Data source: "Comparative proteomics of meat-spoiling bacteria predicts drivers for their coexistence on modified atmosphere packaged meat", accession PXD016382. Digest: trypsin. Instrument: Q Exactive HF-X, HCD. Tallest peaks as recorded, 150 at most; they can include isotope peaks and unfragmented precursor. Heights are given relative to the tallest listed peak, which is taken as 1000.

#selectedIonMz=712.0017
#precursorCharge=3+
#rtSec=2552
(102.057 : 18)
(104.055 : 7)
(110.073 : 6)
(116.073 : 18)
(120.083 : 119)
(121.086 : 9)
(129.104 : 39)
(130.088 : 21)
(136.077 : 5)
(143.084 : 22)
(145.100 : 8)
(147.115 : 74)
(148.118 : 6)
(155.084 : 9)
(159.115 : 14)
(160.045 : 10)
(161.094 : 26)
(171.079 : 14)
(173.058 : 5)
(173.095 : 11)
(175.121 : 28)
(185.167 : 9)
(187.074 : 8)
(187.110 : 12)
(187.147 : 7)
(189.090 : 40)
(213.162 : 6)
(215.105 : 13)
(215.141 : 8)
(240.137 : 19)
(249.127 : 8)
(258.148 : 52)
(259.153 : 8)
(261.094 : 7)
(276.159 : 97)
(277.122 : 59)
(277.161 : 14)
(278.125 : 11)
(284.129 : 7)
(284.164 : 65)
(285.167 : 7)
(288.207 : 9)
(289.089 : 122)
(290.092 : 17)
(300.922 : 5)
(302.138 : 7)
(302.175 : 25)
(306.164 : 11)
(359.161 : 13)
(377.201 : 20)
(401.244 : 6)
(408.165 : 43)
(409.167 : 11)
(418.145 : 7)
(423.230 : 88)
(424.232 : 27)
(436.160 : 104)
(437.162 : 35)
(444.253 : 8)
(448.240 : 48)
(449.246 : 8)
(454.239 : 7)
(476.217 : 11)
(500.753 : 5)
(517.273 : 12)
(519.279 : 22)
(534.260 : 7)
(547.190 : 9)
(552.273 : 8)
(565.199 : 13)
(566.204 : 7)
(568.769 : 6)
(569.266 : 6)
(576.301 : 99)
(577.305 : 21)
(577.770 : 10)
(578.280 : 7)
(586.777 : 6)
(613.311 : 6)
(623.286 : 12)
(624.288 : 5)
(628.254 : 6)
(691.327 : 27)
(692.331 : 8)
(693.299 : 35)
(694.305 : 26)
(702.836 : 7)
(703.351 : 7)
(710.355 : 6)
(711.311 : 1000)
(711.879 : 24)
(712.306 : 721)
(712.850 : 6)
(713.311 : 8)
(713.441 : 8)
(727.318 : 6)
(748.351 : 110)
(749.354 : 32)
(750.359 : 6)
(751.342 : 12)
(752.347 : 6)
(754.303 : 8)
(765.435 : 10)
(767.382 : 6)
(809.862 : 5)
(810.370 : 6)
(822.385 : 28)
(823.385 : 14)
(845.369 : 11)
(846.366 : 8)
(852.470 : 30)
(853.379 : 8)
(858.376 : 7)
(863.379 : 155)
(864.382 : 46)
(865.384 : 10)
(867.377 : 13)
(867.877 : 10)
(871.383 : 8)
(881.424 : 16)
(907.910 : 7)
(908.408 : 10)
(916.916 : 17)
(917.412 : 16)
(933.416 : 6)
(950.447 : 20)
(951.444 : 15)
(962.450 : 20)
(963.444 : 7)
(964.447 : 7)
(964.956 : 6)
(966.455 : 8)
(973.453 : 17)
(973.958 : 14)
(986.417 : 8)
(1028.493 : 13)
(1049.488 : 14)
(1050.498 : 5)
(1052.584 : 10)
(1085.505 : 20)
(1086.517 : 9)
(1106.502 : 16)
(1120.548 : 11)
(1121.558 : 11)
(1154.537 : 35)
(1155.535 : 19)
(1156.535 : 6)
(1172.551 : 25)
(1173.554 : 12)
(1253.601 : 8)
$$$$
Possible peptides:
1) STLVDGHGNFGSVDGDGAAAMR [99%]
Chemical formula: C87H136N28O33S
Error: +13.5 ppm
Backbone bonds with an ion: 19 of 21
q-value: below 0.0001
Neutral mass: 2132.983 Da
Order taken from the database: S1-T2, G6-H7
Ion assignments: 175.121 y(1) | 306.164 y(2) | 377.201 y(3) | 448.240 y(4) | 519.279 y(5) | 576.301 y(6) | 691.327 y(7) | 748.351 y(8) | 863.379 y(9) | 962.450 y(10) | 1049.488 y(11) | 1106.502 y(12) | 809.862 y(17)++ | 867.377 y(18)++ | 916.916 y(19)++ | 973.453 y(20)++ | 189.090 b(2) | 302.175 b(3) | 401.244 b(4) | 710.355 b(7) | 767.382 b(8) | 881.424 b(9) | 1028.493 b(10) | 1172.551 b(12) | 586.777 b(12)++ | 845.369 y(9)-H2O | 858.376 y(18)-H2O++ | 907.910 y(19)-H2O++ | 908.408 y(19)-NH3++ | 964.447 y(20)-H2O++ | 171.079 b(2)-H2O | 284.164 b(3)-H2O | 534.260 b(11)-H2O++ | 1154.537 b(12)-H2O | 577.770 b(12)-H2O++ | 1253.601 b(13)-H2O | 161.094 a(2) | 143.084 int AA | 159.115 int SV-CO | 173.058 int DG | 185.167 int LV-CO | 187.110 int SV | 187.147 int TL-CO | 213.162 int LV | 215.105 int VD | 215.141 int TL | 104.055 M immonium | 110.073 H immonium | 120.083 F immonium | 121.086 F immonium M+1 | 285.167 b(3)-H2O M+1 | 449.246 y(4) M+1 | 577.305 y(6) M+1 | 692.331 y(7) M+1 | 749.354 y(8) M+1 | 750.359 y(8) M+2 | 810.370 y(17)++ M+1 | 846.366 y(9)-H2O M+1 | 864.382 y(9) M+1 | 865.384 y(9) M+2 | 867.877 y(18)++ M+1 | 917.412 y(19)++ M+1 | 964.956 y(20)-H2O++ M+1 | 973.958 y(20)++ M+1 | 1050.498 y(11) M+1 | 1155.535 b(12)-H2O M+1 | 1156.535 b(12)-H2O M+2 | 1173.554 b(12) M+1
Another precursor seems to contribute: ATEGLQAQFGEDR [z=2] - 173.095 b(2) | 302.138 b(3) | 359.161 b(4) | 476.217 y(4) | 623.286 y(5) | 751.342 y(6) | 822.385 y(7) | 950.447 y(8) | 1120.548 y(10)